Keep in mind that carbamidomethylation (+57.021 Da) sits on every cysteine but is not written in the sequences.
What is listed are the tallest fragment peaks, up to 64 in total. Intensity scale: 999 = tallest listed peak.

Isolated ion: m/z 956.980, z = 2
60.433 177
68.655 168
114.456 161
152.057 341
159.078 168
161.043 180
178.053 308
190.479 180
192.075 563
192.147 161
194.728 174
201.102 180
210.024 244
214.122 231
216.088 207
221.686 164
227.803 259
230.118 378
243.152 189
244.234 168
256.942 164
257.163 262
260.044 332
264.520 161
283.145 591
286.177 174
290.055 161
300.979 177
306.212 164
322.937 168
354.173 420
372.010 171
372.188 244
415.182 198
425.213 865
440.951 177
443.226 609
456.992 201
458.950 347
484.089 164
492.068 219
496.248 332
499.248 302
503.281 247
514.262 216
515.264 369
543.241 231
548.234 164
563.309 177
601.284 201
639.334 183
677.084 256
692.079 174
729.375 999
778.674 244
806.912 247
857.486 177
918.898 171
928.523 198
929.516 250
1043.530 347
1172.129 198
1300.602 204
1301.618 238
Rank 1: SAAAAAAVADADAKPESTAPK
Probability correct: 99%
Molecular formula: C80H133N23O31
Theoretical neutral mass: 1911.9538 Da
Share of listed intensity explained: 35%
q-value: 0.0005
Order not shown by the fragments: S1-A2, V8-A11, P15-E16, S17-K21
Peak identities:
503.281 → y5
729.375 → y7
857.486 → y8
928.523 → y9
1043.530 → y10
806.912 → y17++
159.078 → b2
372.188 → b5
443.226 → b6
514.262 → b7
283.145 → b4-H2O
354.173 → b5-H2O
425.213 → b6-H2O
496.248 → b7-H2O
415.182 → int PEST

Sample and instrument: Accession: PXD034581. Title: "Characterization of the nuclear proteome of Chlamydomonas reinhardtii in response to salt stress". Material from Chlamydomonas reinhardtii was analysed. The study examines how the green alga Chlamydomonas reinhardtii adapts to moderate salt stress, which raises neutral lipid content without slowing growth. Exponential-phase cultures were given 0.1 M NaCl or plain TAP medium for 24 hours, and the nuclear proteome was compared in three biological replicates per condition. Conditions of this sample: strain: CC-503 cw92 mt+; material: cells; extract: nuclear proteins; medium: TAP medium; time: 24 h. The peptides come from proteins digested with trypsin. The mass spectrometer used for acquisition was maXis.